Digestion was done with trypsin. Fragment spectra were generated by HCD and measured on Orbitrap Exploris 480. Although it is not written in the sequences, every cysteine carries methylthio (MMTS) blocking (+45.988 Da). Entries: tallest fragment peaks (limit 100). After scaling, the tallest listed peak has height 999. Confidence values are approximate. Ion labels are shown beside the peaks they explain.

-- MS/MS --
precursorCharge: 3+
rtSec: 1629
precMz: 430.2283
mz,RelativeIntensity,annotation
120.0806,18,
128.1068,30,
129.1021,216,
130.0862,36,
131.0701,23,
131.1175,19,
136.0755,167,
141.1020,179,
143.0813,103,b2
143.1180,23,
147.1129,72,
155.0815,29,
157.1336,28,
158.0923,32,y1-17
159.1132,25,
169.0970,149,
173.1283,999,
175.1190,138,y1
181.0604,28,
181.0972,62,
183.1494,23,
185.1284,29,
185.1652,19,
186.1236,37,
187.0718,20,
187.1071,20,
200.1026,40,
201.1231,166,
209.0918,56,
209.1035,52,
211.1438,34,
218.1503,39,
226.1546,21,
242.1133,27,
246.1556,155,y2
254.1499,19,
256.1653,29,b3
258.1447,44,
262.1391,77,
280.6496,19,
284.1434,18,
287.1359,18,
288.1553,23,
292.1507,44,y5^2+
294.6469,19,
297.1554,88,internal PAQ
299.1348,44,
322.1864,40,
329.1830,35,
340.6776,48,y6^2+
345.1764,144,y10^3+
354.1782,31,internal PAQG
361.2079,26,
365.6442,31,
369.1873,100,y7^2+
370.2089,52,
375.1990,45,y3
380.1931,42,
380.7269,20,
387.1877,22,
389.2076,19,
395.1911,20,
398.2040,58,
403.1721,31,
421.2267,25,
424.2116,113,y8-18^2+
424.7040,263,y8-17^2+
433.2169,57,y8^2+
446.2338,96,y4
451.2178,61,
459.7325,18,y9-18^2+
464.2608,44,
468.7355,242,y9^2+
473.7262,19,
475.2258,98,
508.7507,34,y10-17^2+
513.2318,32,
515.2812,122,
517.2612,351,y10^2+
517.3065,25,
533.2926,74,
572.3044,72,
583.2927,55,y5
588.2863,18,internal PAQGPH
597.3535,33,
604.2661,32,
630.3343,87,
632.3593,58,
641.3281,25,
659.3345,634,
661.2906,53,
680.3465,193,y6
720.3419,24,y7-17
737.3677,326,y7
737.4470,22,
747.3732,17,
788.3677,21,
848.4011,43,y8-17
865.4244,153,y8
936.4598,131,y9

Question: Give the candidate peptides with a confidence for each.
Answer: {"AAIPAQGPHAEAR": "99%"}